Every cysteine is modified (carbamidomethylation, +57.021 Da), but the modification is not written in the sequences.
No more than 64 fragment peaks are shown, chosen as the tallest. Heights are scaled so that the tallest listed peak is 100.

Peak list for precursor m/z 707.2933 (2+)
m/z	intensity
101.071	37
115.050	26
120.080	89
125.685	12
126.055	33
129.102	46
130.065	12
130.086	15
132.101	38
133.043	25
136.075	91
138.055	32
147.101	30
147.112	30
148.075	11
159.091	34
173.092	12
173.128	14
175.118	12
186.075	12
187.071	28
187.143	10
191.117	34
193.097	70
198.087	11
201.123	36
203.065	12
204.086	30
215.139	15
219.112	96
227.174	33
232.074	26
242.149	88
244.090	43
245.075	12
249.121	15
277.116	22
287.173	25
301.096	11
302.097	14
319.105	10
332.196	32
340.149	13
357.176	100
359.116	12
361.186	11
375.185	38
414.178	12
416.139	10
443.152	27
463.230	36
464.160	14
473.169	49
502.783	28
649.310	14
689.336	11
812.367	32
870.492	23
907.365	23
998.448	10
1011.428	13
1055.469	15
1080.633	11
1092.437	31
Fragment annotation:
147.112	y1 +K
463.230	y4 +CGV
649.310	y5 +W
812.367	y6 +Y
998.448	y7 +W
1055.469	y8 +G
115.050	b1 +[Carbamyl]-A
359.116	b3 +DE
416.139	b4 +G
129.102	y1-H2O
130.086	y1-NH3
133.043	immonium C(cam)
136.075	immonium Y
159.091	immonium W
Call: [Carbamyl]-ADEGWYWCGVK
ID confidence: 50%
Lower-ranked matches: none in contention
Neutral mass: 1412.572 Da

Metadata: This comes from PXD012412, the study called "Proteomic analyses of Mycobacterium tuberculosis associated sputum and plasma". Organisms in this study: Mycobacterium tuberculosis and Homo sapiens. Sample conditions: extract: FASP tryptic digest. Cleavage enzyme: trypsin. Instrument = Q Exactive; fragmentation = HCD.